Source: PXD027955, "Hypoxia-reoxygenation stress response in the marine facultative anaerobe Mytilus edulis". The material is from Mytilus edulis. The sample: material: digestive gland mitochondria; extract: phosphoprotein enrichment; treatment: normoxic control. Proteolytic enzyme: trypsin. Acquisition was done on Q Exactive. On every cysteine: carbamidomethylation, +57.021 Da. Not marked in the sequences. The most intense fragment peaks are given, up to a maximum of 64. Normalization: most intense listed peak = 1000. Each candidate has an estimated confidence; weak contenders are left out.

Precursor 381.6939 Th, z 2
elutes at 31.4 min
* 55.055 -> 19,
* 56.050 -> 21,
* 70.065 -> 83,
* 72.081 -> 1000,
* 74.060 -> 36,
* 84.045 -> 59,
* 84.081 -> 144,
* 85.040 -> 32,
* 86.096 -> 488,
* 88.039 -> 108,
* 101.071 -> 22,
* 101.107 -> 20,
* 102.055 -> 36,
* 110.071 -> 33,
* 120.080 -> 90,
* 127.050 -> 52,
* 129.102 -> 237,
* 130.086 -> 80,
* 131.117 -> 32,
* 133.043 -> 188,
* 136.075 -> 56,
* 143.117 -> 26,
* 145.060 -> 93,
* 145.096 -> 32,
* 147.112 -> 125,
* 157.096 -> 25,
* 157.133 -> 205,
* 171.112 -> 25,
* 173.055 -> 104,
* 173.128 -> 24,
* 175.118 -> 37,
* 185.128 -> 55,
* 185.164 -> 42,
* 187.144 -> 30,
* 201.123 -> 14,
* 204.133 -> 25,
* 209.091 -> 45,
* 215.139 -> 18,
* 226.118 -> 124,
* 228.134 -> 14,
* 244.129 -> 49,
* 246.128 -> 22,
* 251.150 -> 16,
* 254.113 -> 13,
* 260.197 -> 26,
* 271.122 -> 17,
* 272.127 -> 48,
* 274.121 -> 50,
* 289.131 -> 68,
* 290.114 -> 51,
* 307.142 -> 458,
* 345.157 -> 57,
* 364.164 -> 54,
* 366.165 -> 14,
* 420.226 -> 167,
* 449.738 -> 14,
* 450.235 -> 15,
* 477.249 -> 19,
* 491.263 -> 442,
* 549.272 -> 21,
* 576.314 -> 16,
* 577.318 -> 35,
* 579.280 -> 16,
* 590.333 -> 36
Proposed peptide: DGVALCK
How sure: 99%
Mods: only the fixed ones; Elemental formula: C31H55N9O11S; Monoisotopic mass: 761.3742 Da; Mass error: -1.2 ppm; Organism: Mytilus edulis; Measured neutral mass: 761.373 Da
Marked peaks:
- imm. V, 72.081
- imm. K-17, 84.081
- imm. L/I, 86.096
- a1, 88.039
- imm. K, 101.107
- y1-18, 129.102
- y1-17, 130.086
- imm. C(cam), 133.043
- internal-VA-28, 143.117
- a2, 145.060
- y1, 147.112
- internal-GV, 157.096
- internal-AL-28, 157.133
- internal-VA, 171.112
- b2, 173.055
- internal-AL, 185.128
- internal-GVA, 228.134
- a3, 244.129
- internal-LC-28, 246.128
- b3-18, 254.113
- internal-LC, 274.121
- y2-18, 289.131
- y2-17, 290.114
- y2, 307.142
- internal-ALC, 345.157
- y3, 420.226
- y4, 491.263
- y5, 590.333